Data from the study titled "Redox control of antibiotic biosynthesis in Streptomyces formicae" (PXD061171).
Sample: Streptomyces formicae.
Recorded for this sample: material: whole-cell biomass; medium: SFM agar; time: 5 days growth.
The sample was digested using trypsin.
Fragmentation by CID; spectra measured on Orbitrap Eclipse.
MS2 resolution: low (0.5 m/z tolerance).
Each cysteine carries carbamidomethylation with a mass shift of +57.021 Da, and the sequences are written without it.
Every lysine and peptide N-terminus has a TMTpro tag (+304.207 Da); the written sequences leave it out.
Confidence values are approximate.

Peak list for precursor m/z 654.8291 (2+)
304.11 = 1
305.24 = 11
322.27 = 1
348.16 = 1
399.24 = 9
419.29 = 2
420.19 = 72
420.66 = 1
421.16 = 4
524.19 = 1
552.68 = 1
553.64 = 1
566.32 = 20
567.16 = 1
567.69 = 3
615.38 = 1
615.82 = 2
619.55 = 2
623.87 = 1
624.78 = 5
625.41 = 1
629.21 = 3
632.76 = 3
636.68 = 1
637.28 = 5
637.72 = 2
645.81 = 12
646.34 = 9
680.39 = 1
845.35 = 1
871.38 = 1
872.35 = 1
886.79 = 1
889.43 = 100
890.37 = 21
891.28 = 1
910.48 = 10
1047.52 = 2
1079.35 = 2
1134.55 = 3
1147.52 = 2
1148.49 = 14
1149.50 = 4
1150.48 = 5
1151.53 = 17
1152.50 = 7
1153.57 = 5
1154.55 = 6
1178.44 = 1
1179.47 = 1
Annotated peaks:
| m/z | ion |
|---|---|
| 399.24 | y(3)+ |
| 629.21 | y(5)+ |
| 889.43 | y(7)+ |
| 420.19 | b(1)+ |
| 910.48 | b(5)+ |
| 1047.52 | b(6)+ |
| 1134.55 | b(7)+ |
| 567.69 | b(7)++ |
| 645.81 | precursor-H2O++ |
| 890.37 | y(7)+ iso1 |
Hits: {"DPYTEHSR": "near certain, 98%"}
Mods: only the fixed ones
Chemical formula: C50[13C]7H86N14[15N]2O19
Theoretical neutral mass: 1307.6431 Da
Matched intensity: 60%
Bonds covered: 5 of 7
Source protein: Uncharacterized protein (KY5_3638c, A0A291QAX4)
Location: 40-47
Taxon: Streptomyces formicae
Measured neutral mass: 1307.644 Da
Order not fixed by the main ion series: P2-Y3, T4-E5